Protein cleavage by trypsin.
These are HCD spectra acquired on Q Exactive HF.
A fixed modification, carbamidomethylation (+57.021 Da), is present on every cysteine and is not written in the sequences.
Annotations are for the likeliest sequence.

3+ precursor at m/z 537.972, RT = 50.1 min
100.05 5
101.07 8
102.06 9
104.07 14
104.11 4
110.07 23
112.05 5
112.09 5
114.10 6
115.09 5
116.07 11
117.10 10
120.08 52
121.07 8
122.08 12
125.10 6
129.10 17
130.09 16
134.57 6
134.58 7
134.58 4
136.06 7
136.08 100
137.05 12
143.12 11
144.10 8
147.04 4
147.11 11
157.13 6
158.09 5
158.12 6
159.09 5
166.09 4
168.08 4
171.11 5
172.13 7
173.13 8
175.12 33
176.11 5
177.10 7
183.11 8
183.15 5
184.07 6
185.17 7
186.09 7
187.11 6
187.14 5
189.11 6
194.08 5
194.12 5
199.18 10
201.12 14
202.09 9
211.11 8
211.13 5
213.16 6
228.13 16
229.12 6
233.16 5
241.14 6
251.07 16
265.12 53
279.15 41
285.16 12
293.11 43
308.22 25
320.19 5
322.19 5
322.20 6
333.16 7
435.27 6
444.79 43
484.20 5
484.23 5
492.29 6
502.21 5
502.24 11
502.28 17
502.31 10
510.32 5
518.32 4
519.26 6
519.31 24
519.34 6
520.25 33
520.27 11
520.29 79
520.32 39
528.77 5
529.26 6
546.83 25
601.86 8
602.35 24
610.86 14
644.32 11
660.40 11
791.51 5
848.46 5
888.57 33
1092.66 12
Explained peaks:
175.12  y1
322.19  y2
435.27  y3
791.51  y6
888.57  y7
444.79  y7++
518.32  y8++
1092.66  y9
546.83  y9++
610.86  y10++
660.40  y11++
293.11  b2
158.09  y1-NH3
601.86  y10-H2O++
602.35  y10-NH3++
265.12  a2
285.16  internal VQG
333.16  internal QGF
101.07  imm. Q
102.06  imm. E
112.09  imm. R-NH3
120.08  imm. F
136.08  imm. Y
Peptide call: YEVQGFPTLK(+14.02)IFR, probability 85%
Chemical formula: C78H118N18O19; Calculated mass: 1610.8821 Da; Share of listed intensity explained: 39%; Cleavages seen: 9 of 12; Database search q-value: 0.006; Measured neutral mass: 1610.894 Da